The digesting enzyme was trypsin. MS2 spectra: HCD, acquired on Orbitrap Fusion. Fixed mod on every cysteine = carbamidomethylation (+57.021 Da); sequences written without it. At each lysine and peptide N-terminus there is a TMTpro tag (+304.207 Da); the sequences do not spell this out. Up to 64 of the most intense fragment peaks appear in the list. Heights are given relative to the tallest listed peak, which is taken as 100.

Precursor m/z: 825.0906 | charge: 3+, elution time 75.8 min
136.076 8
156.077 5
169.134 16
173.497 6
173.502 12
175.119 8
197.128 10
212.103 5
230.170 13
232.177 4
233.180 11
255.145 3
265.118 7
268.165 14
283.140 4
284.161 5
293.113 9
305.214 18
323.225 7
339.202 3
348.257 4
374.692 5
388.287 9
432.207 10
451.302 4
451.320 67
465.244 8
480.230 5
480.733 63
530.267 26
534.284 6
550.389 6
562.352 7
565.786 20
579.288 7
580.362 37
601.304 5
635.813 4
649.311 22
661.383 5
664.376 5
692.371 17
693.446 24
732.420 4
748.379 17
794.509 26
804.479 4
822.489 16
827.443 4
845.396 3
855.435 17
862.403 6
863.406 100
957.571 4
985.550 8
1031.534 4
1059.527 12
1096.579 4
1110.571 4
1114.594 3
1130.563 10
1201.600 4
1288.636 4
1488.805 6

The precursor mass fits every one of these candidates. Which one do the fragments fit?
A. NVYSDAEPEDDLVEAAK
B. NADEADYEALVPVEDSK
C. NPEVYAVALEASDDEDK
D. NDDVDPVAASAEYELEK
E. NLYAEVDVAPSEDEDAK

NDDVDPVAASAEYELEK, choice D. How many b and y ions does each candidate match? 1 for A, 1 for B, 2 for C, 14 for D and 1 for E.

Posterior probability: 99%
Marked peaks:
* 136.076 = imm Y
* 169.134 = int PV-CO
* 197.128 = int PV
* 265.118 = int EY-CO
* 268.165 = int PVA
* 293.113 = int EY
* 305.214 = whole tag
* 339.202 = int PVAA
* 451.320 = y1
* 534.284 = b2
* 562.352 = y2-H2O
* 580.362 = y2
* 649.311 = b3
* 693.446 = y3
* 748.379 = b4
* 804.479 = y4-H2O
* 822.489 = y4
* 845.396 = b5-H2O
* 863.406 = b5
* 985.550 = y5
* 1031.534 = a7
* 1059.527 = b7
* 1096.579 = y6-H2O
* 1114.594 = y6
* 1130.563 = b8
* 1201.600 = b9
* 1288.636 = b10